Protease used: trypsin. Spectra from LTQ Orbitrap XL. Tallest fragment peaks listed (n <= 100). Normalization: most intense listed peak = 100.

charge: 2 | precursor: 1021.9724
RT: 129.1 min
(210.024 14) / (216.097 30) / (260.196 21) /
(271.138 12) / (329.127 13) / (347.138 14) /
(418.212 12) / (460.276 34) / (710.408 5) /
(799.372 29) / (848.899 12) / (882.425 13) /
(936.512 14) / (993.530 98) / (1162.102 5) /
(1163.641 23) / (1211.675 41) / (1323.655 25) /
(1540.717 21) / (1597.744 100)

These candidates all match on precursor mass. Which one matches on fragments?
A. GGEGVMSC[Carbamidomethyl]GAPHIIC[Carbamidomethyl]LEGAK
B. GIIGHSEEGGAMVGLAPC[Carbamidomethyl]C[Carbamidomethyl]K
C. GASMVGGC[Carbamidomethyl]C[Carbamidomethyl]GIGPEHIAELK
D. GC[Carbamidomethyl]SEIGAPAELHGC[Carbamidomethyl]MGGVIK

C, namely GASMVGGC[Carbamidomethyl]C[Carbamidomethyl]GIGPEHIAELK.

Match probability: 99%
Peak annotations:
260.196,y2 +LK
460.276,y4 +AE
710.408,y6 +HI
936.512,y8 +PE
993.530,y9 +G
1163.641,y11 +GI
1323.655,y12 +C[Carbamidomethyl]
1540.717,y14 +GC[Carbamidomethyl]
1597.744,y15 +G
799.372,y15²⁺
848.899,y16²⁺ +V
216.097,b3 +GAS
347.138,b4 +M
329.127,b4-H2O